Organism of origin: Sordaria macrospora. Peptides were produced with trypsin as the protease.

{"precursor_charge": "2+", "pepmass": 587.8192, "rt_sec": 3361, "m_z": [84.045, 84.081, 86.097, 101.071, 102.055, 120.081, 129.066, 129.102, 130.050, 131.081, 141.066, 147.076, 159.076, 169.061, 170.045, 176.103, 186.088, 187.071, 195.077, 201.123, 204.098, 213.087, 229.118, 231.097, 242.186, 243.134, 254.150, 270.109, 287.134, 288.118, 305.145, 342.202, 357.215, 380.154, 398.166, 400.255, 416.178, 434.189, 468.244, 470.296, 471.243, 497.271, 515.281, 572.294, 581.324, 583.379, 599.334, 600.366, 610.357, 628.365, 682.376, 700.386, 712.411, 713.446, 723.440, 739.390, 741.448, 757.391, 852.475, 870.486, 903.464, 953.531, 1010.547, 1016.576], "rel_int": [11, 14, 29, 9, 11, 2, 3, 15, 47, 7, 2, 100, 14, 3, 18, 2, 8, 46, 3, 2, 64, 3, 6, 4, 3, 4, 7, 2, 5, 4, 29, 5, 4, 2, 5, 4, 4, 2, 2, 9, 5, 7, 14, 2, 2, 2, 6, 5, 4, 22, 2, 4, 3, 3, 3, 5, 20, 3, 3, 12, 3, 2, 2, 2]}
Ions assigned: y(1) +Q = 147.076 | y(2) +G = 204.098 | y(3) +T = 305.145 | y(4) +E = 434.189 | b(2) +AS = 159.076 | b(4) +LK = 400.255 | b(5) +D = 515.281 | b(6) +L = 628.365 | b(7) +L = 741.448 | b(8) +E = 870.486 | y(1)-H2O = 129.066 | y(1)-NH3 = 130.050 | y(2)-H2O = 186.088 | y(2)-NH3 = 187.071 | y(3)-H2O = 287.134 | y(3)-NH3 = 288.118 | y(4)-H2O = 416.178 | b(2)-H2O = 141.066 | b(3)-H2O = 254.150 | b(5)-H2O = 497.271 | b(6)-H2O = 610.357 | b(7)-H2O = 723.440 | b(8)-H2O = 852.475 | b(9)-H2O = 953.531 | b(10)-H2O = 1010.547 | a(2) = 131.081 | a(6) = 600.366 | SL internal = 201.123 | ET-H2O internal = 213.087 | DL internal = 229.118 | ET internal = 231.097 | LK internal = 242.186 | LE internal = 243.134 | DLL internal = 342.202 | LKD internal = 357.215 | LKDL internal = 470.296 | DLLE internal = 471.243 | E-H2O immonium = 84.045 | K-NH3 immonium = 84.081 | L/I immonium = 86.097 | Q immonium = 101.071 | E immonium = 102.055
Putative IDs:
1) ASLKDLLETGQ, probability 0.99
Chemical formula: C50H87N13O19
Cleavages seen: 8 of 10
From protein: Methyltransferase type 11 domain-containing protein (SMACR_09494, A0A8S8ZFD4)
Species: Sordaria macrospora